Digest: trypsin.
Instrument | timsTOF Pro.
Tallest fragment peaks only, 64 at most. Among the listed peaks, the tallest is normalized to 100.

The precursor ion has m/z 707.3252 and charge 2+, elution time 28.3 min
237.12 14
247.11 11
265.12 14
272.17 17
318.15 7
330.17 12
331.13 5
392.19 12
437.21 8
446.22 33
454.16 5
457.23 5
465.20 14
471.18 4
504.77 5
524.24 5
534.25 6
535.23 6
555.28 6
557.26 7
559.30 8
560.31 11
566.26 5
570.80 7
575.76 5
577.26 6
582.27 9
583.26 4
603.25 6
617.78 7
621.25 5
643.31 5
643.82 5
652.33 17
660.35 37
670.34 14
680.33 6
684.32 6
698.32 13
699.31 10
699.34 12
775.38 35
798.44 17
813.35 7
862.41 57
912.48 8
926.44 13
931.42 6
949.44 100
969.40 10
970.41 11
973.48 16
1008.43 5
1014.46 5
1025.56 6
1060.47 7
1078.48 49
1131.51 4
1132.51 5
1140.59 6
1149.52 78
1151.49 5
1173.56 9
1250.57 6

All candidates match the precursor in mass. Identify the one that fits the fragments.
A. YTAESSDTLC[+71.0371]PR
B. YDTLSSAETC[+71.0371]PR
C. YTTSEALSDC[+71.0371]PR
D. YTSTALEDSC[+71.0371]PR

Answer: A
Matches among the b and y ions: 12 for A, 3 for B, 5 for C and 6 for D.

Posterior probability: 99%
Explained peaks: 237.12 -> a(2)+, 247.11 -> b(2)-H2O+, 265.12 -> b(2)+, 272.17 -> y(2)+, 318.15 -> b(3)-H2O+, 330.17 -> DTL internal, 446.22 -> y(3)+, 465.20 -> b(4)+, 559.30 -> y(4)+, 566.26 -> y(10)-H2O++, 621.25 -> b(6)-H2O+, 660.35 -> y(5)+, 698.32 -> prec-H2O++, 775.38 -> y(6)+, 862.41 -> y(7)+, 931.42 -> y(8)-H2O+, 949.44 -> y(8)+, 1060.47 -> y(9)-H2O+, 1078.48 -> y(9)+, 1131.51 -> y(10)-H2O+, 1132.51 -> y(10)-H2O+ 13C, 1149.52 -> y(10)+, 1250.57 -> y(11)+